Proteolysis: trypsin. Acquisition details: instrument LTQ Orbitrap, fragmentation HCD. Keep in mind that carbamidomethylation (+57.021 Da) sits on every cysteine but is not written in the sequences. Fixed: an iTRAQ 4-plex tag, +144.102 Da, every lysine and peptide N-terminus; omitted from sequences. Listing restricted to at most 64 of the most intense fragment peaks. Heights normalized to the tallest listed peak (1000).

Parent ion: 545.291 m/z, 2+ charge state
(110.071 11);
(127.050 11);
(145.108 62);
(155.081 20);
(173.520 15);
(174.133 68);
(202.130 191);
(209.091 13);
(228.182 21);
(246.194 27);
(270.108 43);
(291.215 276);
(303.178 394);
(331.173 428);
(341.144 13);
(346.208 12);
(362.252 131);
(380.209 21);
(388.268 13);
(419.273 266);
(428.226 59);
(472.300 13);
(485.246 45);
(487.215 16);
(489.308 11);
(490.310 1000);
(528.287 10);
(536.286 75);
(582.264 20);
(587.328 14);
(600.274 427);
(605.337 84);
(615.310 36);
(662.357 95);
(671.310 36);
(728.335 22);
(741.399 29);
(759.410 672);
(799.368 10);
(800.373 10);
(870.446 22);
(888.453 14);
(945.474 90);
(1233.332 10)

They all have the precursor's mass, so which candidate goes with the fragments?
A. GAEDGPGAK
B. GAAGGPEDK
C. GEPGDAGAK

Option C: GEPGDAGAK. Matched b and y ions stand at 8 for A, 4 for B and 17 for C.

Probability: 0.99
Peak assignments:
291.215  y1
362.252  y2
419.273  y3
490.310  y4
605.337  y5
662.357  y6
759.410  y7
380.209  y7^2
888.453  y8
202.130  b1
331.173  b2
428.226  b3
485.246  b4
600.274  b5
671.310  b6
728.335  b7
799.368  b8
472.300  y4-H2O
587.328  y5-H2O
741.399  y7-H2O
870.446  y8-H2O
582.264  b5-H2O
174.133  a1
536.286  parent-H2O^2
155.081  int. PG
270.108  int. PGD
341.144  int. PGDA
145.108  cleaved tag
800.373  b8 M+1